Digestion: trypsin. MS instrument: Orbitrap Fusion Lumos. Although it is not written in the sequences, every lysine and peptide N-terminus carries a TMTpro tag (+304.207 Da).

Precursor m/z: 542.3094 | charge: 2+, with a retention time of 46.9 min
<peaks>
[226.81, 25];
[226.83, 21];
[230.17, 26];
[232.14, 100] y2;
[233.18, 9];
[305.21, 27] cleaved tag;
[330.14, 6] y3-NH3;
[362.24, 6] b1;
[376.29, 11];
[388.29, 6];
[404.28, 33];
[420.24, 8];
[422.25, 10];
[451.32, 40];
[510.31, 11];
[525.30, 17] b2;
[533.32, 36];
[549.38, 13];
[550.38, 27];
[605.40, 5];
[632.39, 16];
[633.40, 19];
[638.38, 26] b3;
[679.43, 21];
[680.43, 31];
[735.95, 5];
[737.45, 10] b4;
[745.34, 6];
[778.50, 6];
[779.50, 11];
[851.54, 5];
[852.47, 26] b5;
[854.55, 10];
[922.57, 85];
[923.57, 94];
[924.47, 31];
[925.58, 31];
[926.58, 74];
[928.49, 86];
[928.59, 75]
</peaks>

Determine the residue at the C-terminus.
Arginine, symbol R.

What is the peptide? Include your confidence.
{"GYLVDGR": "very likely"}

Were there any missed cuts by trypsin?
The peptide contains none.

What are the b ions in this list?
b1, b2, b3, b4 and b5.

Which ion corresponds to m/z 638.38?
The peak at m/z 638.38 is b3: the first 3 residues (GYL), charge 1+.